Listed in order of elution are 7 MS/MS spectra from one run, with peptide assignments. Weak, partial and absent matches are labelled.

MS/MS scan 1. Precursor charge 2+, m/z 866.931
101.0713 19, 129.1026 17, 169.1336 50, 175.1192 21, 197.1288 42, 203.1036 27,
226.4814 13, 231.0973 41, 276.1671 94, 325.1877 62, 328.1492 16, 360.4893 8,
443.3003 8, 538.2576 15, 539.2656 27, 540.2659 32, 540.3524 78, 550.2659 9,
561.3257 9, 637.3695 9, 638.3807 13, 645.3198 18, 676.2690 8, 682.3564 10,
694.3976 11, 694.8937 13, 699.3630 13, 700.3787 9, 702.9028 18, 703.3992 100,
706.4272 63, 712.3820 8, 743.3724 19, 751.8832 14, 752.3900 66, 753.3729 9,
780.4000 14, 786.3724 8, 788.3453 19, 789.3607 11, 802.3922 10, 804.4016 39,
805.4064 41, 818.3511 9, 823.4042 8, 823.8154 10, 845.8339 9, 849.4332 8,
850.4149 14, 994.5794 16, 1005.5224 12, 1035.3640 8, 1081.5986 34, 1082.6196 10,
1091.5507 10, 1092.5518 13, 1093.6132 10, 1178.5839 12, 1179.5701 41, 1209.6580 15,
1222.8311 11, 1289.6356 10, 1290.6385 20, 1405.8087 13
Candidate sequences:
#1 TEPVQSSSLPS[Phospho]PPAKK, probability 99%
Theoretical neutral mass: 1731.8444 Da
Intensity explained: 37%
Peak annotations:
101.0713 19 <Imm-Q>, 129.1026 17 <y1-H2O>, 169.1336 50 <unassigned>, 175.1192 21 <unassigned>, 197.1288 42 <unassigned>, 203.1036 27 <a2>,
226.4814 13 <unassigned>, 231.0973 41 <b2>, 276.1671 94 <unassigned>, 325.1877 62 <internal PVQ>, 328.1492 16 <b3>, 360.4893 8 <unassigned>,
443.3003 8 <y4>, 538.2576 15 <b5-NH3>, 539.2656 27 <unassigned>, 540.2659 32 <unassigned>, 540.3524 78 <y5>, 550.2659 9 <unassigned>,
561.3257 9 <unassigned>, 637.3695 9 <unassigned>, 638.3807 13 <unassigned>, 645.3198 18 <unassigned>, 676.2690 8 <unassigned>, 682.3564 10 <unassigned>,
694.3976 11 <unassigned>, 694.8937 13 <unassigned>, 699.3630 13 <unassigned>, 700.3787 9 <unassigned>, 702.9028 18 <y14-H3PO4++>, 703.3992 100 <unassigned>,
706.4272 63 <y7-H3PO4>, 712.3820 8 <unassigned>, 743.3724 19 <y14-NH3++>, 751.8832 14 <y14++>, 752.3900 66 <unassigned>, 753.3729 9 <unassigned>,
780.4000 14 <unassigned>, 786.3724 8 <unassigned>, 788.3453 19 <unassigned>, 789.3607 11 <unassigned>, 802.3922 10 <unassigned>, 804.4016 39 <y7>,
805.4064 41 <y7 M+1>, 818.3511 9 <unassigned>, 823.4042 8 <unassigned>, 823.8154 10 <unassigned>, 845.8339 9 <unassigned>, 849.4332 8 <unassigned>,
850.4149 14 <unassigned>, 994.5794 16 <unassigned>, 1005.5224 12 <unassigned>, 1035.3640 8 <unassigned>, 1081.5986 34 <unassigned>, 1082.6196 10 <unassigned>,
1091.5507 10 <y10>, 1092.5518 13 <y10 M+1>, 1093.6132 10 <unassigned>, 1178.5839 12 <y11>, 1179.5701 41 <unassigned>, 1209.6580 15 <unassigned>,
1222.8311 11 <unassigned>, 1289.6356 10 <b13-H3PO4>, 1290.6385 20 <unassigned>, 1405.8087 13 <unassigned>

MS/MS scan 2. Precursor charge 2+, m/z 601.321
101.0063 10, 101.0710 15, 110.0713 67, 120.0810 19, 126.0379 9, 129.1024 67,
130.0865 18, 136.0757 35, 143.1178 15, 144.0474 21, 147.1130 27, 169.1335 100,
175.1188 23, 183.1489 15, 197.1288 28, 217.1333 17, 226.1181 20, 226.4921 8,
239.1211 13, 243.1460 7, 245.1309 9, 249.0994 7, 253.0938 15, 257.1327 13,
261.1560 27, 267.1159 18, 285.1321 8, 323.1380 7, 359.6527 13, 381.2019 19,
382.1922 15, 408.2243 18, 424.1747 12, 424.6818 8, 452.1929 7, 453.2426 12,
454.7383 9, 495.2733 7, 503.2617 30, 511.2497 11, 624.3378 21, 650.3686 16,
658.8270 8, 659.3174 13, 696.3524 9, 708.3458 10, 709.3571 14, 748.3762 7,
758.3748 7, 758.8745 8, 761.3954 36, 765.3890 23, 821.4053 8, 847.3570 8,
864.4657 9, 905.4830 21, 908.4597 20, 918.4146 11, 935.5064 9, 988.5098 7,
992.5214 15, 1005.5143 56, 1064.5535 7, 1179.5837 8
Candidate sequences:
#1 PVPFHINSYK, probability 99%
Theoretical neutral mass: 1200.6291 Da
Intensity explained: 53%
Peak annotations:
101.0063 10 <unassigned>, 101.0710 15 <unassigned>, 110.0713 67 <Imm-H>, 120.0810 19 <Imm-F>, 126.0379 9 <unassigned>, 129.1024 67 <y1-H2O>,
130.0865 18 <y1-NH3>, 136.0757 35 <Imm-Y>, 143.1178 15 <unassigned>, 144.0474 21 <unassigned>, 147.1130 27 <y1>, 169.1335 100 <a2>,
175.1188 23 <unassigned>, 183.1489 15 <unassigned>, 197.1288 28 <b2>, 217.1333 17 <internal PF-CO>, 226.1181 20 <unassigned>, 226.4921 8 <unassigned>,
239.1211 13 <unassigned>, 243.1460 7 <unassigned>, 245.1309 9 <internal PF>, 249.0994 7 <unassigned>, 253.0938 15 <unassigned>, 257.1327 13 <unassigned>,
261.1560 27 <unassigned>, 267.1159 18 <unassigned>, 285.1321 8 <unassigned>, 323.1380 7 <unassigned>, 359.6527 13 <unassigned>, 381.2019 19 <y6++>,
382.1922 15 <unassigned>, 408.2243 18 <unassigned>, 424.1747 12 <unassigned>, 424.6818 8 <unassigned>, 452.1929 7 <unassigned>, 453.2426 12 <unassigned>,
454.7383 9 <y7++>, 495.2733 7 <internal PFHI>, 503.2617 30 <y8++>, 511.2497 11 <y4>, 624.3378 21 <y5>, 650.3686 16 <unassigned>,
658.8270 8 <unassigned>, 659.3174 13 <unassigned>, 696.3524 9 <internal PFHINS>, 708.3458 10 <unassigned>, 709.3571 14 <unassigned>, 748.3762 7 <unassigned>,
758.3748 7 <unassigned>, 758.8745 8 <unassigned>, 761.3954 36 <y6>, 765.3890 23 <unassigned>, 821.4053 8 <unassigned>, 847.3570 8 <unassigned>,
864.4657 9 <unassigned>, 905.4830 21 <unassigned>, 908.4597 20 <y7>, 918.4146 11 <unassigned>, 935.5064 9 <unassigned>, 988.5098 7 <unassigned>,
992.5214 15 <unassigned>, 1005.5143 56 <y8>, 1064.5535 7 <unassigned>, 1179.5837 8 <unassigned>

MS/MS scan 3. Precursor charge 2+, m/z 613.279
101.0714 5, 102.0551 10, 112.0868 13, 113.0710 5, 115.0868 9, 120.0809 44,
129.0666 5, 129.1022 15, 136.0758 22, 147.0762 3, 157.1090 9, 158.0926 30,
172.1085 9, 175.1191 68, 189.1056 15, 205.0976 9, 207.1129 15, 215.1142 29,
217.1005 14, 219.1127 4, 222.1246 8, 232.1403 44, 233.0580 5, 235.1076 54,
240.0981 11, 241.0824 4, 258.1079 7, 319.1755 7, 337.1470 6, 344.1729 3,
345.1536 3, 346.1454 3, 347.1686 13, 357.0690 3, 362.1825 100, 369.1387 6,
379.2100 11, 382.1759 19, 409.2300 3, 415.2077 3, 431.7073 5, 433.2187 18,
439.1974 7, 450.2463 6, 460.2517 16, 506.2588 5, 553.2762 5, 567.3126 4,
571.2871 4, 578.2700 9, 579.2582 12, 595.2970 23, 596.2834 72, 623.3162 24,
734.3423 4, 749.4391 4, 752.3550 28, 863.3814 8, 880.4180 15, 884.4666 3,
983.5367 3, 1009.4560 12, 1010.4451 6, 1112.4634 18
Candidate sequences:
#1 LCEQEYLDGR, probability 99%
Theoretical neutral mass: 1224.5445 Da
Intensity explained: 42%
Peak annotations:
101.0714 5 <Imm-Q>, 102.0551 10 <Imm-E>, 112.0868 13 <Imm-R-NH3>, 113.0710 5 <unassigned>, 115.0868 9 <unassigned>, 120.0809 44 <unassigned>,
129.0666 5 <unassigned>, 129.1022 15 <unassigned>, 136.0758 22 <Imm-Y>, 147.0762 3 <unassigned>, 157.1090 9 <y1-H2O>, 158.0926 30 <y1-NH3>,
172.1085 9 <unassigned>, 175.1191 68 <y1>, 189.1056 15 <a2>, 205.0976 9 <unassigned>, 207.1129 15 <unassigned>, 215.1142 29 <y2-NH3>,
217.1005 14 <b2>, 219.1127 4 <unassigned>, 222.1246 8 <unassigned>, 232.1403 44 <y2>, 233.0580 5 <unassigned>, 235.1076 54 <unassigned>,
240.0981 11 <unassigned>, 241.0824 4 <unassigned>, 258.1079 7 <unassigned>, 319.1755 7 <unassigned>, 337.1470 6 <unassigned>, 344.1729 3 <unassigned>,
345.1536 3 <unassigned>, 346.1454 3 <b3>, 347.1686 13 <y3>, 357.0690 3 <unassigned>, 362.1825 100 <unassigned>, 369.1387 6 <unassigned>,
379.2100 11 <unassigned>, 382.1759 19 <unassigned>, 409.2300 3 <unassigned>, 415.2077 3 <unassigned>, 431.7073 5 <y7-H2O++>, 433.2187 18 <unassigned>,
439.1974 7 <unassigned>, 450.2463 6 <unassigned>, 460.2517 16 <y4>, 506.2588 5 <unassigned>, 553.2762 5 <unassigned>, 567.3126 4 <unassigned>,
571.2871 4 <unassigned>, 578.2700 9 <unassigned>, 579.2582 12 <unassigned>, 595.2970 23 <unassigned>, 596.2834 72 <unassigned>, 623.3162 24 <y5>,
734.3423 4 <y6-H2O>, 749.4391 4 <unassigned>, 752.3550 28 <y6>, 863.3814 8 <y7-NH3>, 880.4180 15 <y7>, 884.4666 3 <unassigned>,
983.5367 3 <unassigned>, 1009.4560 12 <y8>, 1010.4451 6 <unassigned>, 1112.4634 18 <y9>

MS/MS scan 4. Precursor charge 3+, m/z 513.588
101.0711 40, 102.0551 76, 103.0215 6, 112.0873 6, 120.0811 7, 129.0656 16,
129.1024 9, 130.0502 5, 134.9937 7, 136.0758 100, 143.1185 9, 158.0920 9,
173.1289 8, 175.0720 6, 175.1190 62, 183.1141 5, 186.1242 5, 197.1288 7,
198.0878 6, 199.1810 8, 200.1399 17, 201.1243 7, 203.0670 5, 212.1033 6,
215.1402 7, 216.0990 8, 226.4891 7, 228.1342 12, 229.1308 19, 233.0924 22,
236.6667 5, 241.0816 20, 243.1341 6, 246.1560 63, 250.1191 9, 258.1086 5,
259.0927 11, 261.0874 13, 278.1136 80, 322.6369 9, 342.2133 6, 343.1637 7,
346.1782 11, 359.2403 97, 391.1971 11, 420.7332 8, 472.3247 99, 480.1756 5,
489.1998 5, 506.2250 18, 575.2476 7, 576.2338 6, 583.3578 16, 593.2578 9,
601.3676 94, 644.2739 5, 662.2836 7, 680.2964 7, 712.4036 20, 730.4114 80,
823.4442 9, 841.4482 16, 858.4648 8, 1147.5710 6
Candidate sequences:
#1 YNIDSSQEELLAR as its M+1 isotope, probability 99%
Theoretical neutral mass: 1536.7420 Da
Intensity explained: 86%
Peak annotations:
101.0711 40 <Imm-Q>, 102.0551 76 <Imm-E>, 103.0215 6 <unassigned>, 112.0873 6 <Imm-R-NH3>, 120.0811 7 <unassigned>, 129.0656 16 <unassigned>,
129.1024 9 <unassigned>, 130.0502 5 <unassigned>, 134.9937 7 <unassigned>, 136.0758 100 <Imm-Y>, 143.1185 9 <unassigned>, 158.0920 9 <y1-NH3>,
173.1289 8 <unassigned>, 175.0720 6 <internal SS>, 175.1190 62 <y1>, 183.1141 5 <unassigned>, 186.1242 5 <unassigned>, 197.1288 7 <unassigned>,
198.0878 6 <internal SQ-H2O>, 199.1810 8 <unassigned>, 200.1399 17 <internal NI-CO>, 201.1243 7 <unassigned>, 203.0670 5 <internal DS>, 212.1033 6 <unassigned>,
215.1402 7 <internal EL-CO>, 216.0990 8 <internal SQ>, 226.4891 7 <unassigned>, 228.1342 12 <internal NI>, 229.1308 19 <y2-NH3>, 233.0924 22 <unassigned>,
236.6667 5 <y4++>, 241.0816 20 <internal EE-H2O>, 243.1341 6 <internal EL>, 246.1560 63 <y2>, 250.1191 9 <a2>, 258.1086 5 <internal QE>,
259.0927 11 <internal EE>, 261.0874 13 <b2-NH3>, 278.1136 80 <b2>, 322.6369 9 <unassigned>, 342.2133 6 <y3-NH3>, 343.1637 7 <internal NID>,
346.1782 11 <unassigned>, 359.2403 97 <y3>, 391.1971 11 <b3>, 420.7332 8 <y7-H2O++>, 472.3247 99 <y4>, 480.1756 5 <unassigned>,
489.1998 5 <b4-NH3>, 506.2250 18 <b4>, 575.2476 7 <b5-H2O>, 576.2338 6 <b5-NH3>, 583.3578 16 <y5-H2O>, 593.2578 9 <b5>,
601.3676 94 <y5>, 644.2739 5 <unassigned>, 662.2836 7 <b6-H2O>, 680.2964 7 <unassigned>, 712.4036 20 <y6-H2O>, 730.4114 80 <y6>,
823.4442 9 <unassigned>, 841.4482 16 <y7-NH3>, 858.4648 8 <y7>, 1147.5710 6 <unassigned>

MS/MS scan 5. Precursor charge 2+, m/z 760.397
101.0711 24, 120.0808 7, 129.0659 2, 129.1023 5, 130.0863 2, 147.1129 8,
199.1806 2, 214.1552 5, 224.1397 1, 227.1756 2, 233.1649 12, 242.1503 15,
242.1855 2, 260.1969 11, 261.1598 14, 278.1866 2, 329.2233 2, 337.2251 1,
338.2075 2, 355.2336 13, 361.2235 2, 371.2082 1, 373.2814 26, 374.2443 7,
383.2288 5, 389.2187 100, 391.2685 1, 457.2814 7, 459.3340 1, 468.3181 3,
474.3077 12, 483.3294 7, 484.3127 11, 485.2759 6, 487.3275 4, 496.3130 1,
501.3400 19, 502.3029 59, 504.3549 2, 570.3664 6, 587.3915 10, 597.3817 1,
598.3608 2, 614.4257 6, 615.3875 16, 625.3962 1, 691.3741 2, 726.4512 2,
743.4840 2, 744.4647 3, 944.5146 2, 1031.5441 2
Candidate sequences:
#1 NFNSITGNTVSLPR, probability 55%
Peak annotations:
101.0711 24 <unassigned>, 120.0808 7 <Imm-F>, 129.0659 2 <unassigned>, 129.1023 5 <unassigned>, 130.0863 2 <unassigned>, 147.1129 8 <unassigned>,
199.1806 2 <unassigned>, 214.1552 5 <unassigned>, 224.1397 1 <unassigned>, 227.1756 2 <unassigned>, 233.1649 12 <unassigned>, 242.1503 15 <unassigned>,
242.1855 2 <unassigned>, 260.1969 11 <unassigned>, 261.1598 14 <unassigned>, 278.1866 2 <unassigned>, 329.2233 2 <unassigned>, 337.2251 1 <unassigned>,
338.2075 2 <unassigned>, 355.2336 13 <unassigned>, 361.2235 2 <unassigned>, 371.2082 1 <unassigned>, 373.2814 26 <unassigned>, 374.2443 7 <unassigned>,
383.2288 5 <unassigned>, 389.2187 100 <unassigned>, 391.2685 1 <unassigned>, 457.2814 7 <unassigned>, 459.3340 1 <unassigned>, 468.3181 3 <unassigned>,
474.3077 12 <unassigned>, 483.3294 7 <unassigned>, 484.3127 11 <unassigned>, 485.2759 6 <unassigned>, 487.3275 4 <unassigned>, 496.3130 1 <unassigned>,
501.3400 19 <unassigned>, 502.3029 59 <unassigned>, 504.3549 2 <unassigned>, 570.3664 6 <unassigned>, 587.3915 10 <unassigned>, 597.3817 1 <unassigned>,
598.3608 2 <unassigned>, 614.4257 6 <unassigned>, 615.3875 16 <unassigned>, 625.3962 1 <unassigned>, 691.3741 2 <unassigned>, 726.4512 2 <unassigned>,
743.4840 2 <unassigned>, 744.4647 3 <unassigned>, 944.5146 2 <y9>, 1031.5441 2 <unassigned>

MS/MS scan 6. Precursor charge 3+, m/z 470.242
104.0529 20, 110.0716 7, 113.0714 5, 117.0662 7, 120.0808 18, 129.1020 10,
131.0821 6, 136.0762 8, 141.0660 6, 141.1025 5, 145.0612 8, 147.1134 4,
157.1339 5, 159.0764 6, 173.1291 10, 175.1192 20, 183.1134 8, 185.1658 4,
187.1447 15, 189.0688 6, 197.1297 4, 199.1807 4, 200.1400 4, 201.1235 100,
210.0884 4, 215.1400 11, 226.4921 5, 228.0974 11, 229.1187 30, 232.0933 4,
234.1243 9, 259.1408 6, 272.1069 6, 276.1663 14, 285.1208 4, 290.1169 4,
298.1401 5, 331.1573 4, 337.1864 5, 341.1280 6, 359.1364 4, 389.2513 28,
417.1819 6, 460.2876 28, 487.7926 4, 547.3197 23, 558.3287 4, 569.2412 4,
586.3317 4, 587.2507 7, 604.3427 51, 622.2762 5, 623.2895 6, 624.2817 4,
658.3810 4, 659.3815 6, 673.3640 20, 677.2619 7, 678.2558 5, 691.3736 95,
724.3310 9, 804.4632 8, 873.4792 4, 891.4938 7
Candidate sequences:
#1 DLMGTSISGSALTR, probability 99%
Theoretical neutral mass: 1407.7028 Da
Intensity explained: 74%
Peak annotations:
104.0529 20 <Imm-M>, 110.0716 7 <unassigned>, 113.0714 5 <unassigned>, 117.0662 7 <internal SG-CO>, 120.0808 18 <unassigned>, 129.1020 10 <unassigned>,
131.0821 6 <internal GT-CO>, 136.0762 8 <unassigned>, 141.0660 6 <internal GT-H2O>, 141.1025 5 <unassigned>, 145.0612 8 <internal SG>, 147.1134 4 <unassigned>,
157.1339 5 <unassigned>, 159.0764 6 <internal GT>, 173.1291 10 <unassigned>, 175.1192 20 <y1>, 183.1134 8 <unassigned>, 185.1658 4 <unassigned>,
187.1447 15 <internal LT-CO>, 189.0688 6 <internal MG>, 197.1297 4 <internal LT-H2O>, 199.1807 4 <unassigned>, 200.1400 4 <unassigned>, 201.1235 100 <a2>,
210.0884 4 <unassigned>, 215.1400 11 <internal LT>, 226.4921 5 <unassigned>, 228.0974 11 <unassigned>, 229.1187 30 <b2>, 232.0933 4 <internal SGS>,
234.1243 9 <unassigned>, 259.1408 6 <y2-NH3>, 272.1069 6 <internal MGT-H2O>, 276.1663 14 <y2>, 285.1208 4 <unassigned>, 290.1169 4 <internal MGT>,
298.1401 5 <unassigned>, 331.1573 4 <unassigned>, 337.1864 5 <y7-H2O++>, 341.1280 6 <unassigned>, 359.1364 4 <unassigned>, 389.2513 28 <y3>,
417.1819 6 <b4>, 460.2876 28 <y4>, 487.7926 4 <unassigned>, 547.3197 23 <y5>, 558.3287 4 <unassigned>, 569.2412 4 <unassigned>,
586.3317 4 <y6-H2O>, 587.2507 7 <b6-H2O>, 604.3427 51 <y6>, 622.2762 5 <unassigned>, 623.2895 6 <unassigned>, 624.2817 4 <unassigned>,
658.3810 4 <unassigned>, 659.3815 6 <unassigned>, 673.3640 20 <y7-H2O>, 677.2619 7 <unassigned>, 678.2558 5 <unassigned>, 691.3736 95 <y7>,
724.3310 9 <unassigned>, 804.4632 8 <y8>, 873.4792 4 <y9-H2O>, 891.4938 7 <y9>

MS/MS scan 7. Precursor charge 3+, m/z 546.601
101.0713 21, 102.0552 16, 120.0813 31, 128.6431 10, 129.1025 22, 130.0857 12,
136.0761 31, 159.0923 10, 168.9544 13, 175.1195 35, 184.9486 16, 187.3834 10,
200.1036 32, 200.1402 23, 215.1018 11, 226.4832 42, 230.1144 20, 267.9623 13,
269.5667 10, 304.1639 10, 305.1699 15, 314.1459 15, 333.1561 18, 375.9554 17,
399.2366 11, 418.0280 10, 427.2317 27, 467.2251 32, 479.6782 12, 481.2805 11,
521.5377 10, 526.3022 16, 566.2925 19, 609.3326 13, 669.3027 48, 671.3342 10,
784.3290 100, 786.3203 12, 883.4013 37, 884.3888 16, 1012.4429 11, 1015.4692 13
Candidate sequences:
#1 AQNLVTQVDCVYER, probability 99%
Theoretical neutral mass: 1636.7879 Da
Intensity explained: 57%
Peak annotations:
101.0713 21 <Imm-Q>, 102.0552 16 <Imm-E>, 120.0813 31 <unassigned>, 128.6431 10 <unassigned>, 129.1025 22 <unassigned>, 130.0857 12 <unassigned>,
136.0761 31 <Imm-Y>, 159.0923 10 <unassigned>, 168.9544 13 <unassigned>, 175.1195 35 <y1>, 184.9486 16 <unassigned>, 187.3834 10 <unassigned>,
200.1036 32 <b2>, 200.1402 23 <unassigned>, 215.1018 11 <internal VD>, 226.4832 42 <unassigned>, 230.1144 20 <internal TQ>, 267.9623 13 <unassigned>,
269.5667 10 <unassigned>, 304.1639 10 <y2>, 305.1699 15 <unassigned>, 314.1459 15 <b3>, 333.1561 18 <unassigned>, 375.9554 17 <unassigned>,
399.2366 11 <a4>, 418.0280 10 <unassigned>, 427.2317 27 <b4>, 467.2251 32 <y3>, 479.6782 12 <unassigned>, 481.2805 11 <unassigned>,
521.5377 10 <unassigned>, 526.3022 16 <b5>, 566.2925 19 <y4>, 609.3326 13 <b6-H2O>, 669.3027 48 <y5>, 671.3342 10 <unassigned>,
784.3290 100 <y6>, 786.3203 12 <unassigned>, 883.4013 37 <y7>, 884.3888 16 <unassigned>, 1012.4429 11 <unassigned>, 1015.4692 13 <unassigned>

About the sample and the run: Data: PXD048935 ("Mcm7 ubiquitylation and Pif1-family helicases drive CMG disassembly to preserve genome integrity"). Source species: Saccharomyces cerevisiae. IgG bead immunoprecipitation from S-phase yeast extracts; SDS-PAGE on 4-12% Bis-Tris gels; each lane cut into 40 slices, trypsin digested (GeLC40); LC-MS/MS on Orbitrap Exploris 480; Scaffold analysis. The peptides come from proteins digested with trypsin. Which instrument? Orbitrap Exploris 480.